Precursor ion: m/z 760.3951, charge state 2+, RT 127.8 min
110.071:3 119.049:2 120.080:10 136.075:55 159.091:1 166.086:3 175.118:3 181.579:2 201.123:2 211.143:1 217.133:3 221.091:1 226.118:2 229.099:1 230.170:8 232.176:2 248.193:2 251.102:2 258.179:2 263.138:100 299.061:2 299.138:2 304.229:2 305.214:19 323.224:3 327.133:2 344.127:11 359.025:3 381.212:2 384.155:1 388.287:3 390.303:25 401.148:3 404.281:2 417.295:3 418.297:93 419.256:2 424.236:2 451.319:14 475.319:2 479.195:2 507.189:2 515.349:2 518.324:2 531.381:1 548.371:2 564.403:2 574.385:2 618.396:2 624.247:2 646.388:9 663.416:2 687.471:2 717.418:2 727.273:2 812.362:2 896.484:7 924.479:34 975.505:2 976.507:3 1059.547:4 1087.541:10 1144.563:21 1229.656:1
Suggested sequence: [+304.2071]-LPMDYYGIPF, probability 0.99
Modified residues: a TMTpro tag on the N-terminus
Monoisotopic mass: 1518.7753 Da
Precursor mass error: +0.2 ppm
Matched intensity: 80%
Cleavages seen: 8 of 9
Protein match: Ubiquitin-associated protein 2 (Ubap2, Q91VX2)
Position in protein: 849-858
Termini: one end was not made by the enzyme
Order not shown by the fragments: D4-Y5
Fragment matches:
ion	m/z
y1	166.086
y2	263.138
b1	418.297
b2	515.349
b3	646.388
b5	924.479
b6	1087.541
b7	1144.563
a1	390.303
a3	618.396
a5	896.484
a6	1059.547
IP internal	211.143
YG internal	221.091
PM internal	229.099
YY-CO internal	299.138
YY internal	327.133
PMD internal	344.127
YYG internal	384.155
PMDY internal	507.189
PMDYYG internal	727.273
Imm-F	120.080
Imm-Y	136.075
intact tag	305.214

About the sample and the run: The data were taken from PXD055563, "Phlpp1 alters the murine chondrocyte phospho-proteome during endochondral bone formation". Sampled organism(s): Mus musculus. The sample: material: chondrocytes; extract: total protein (unenriched); fraction: 12. Peptides were produced with trypsin as the protease. The spectra were recorded on Orbitrap Fusion Lumos.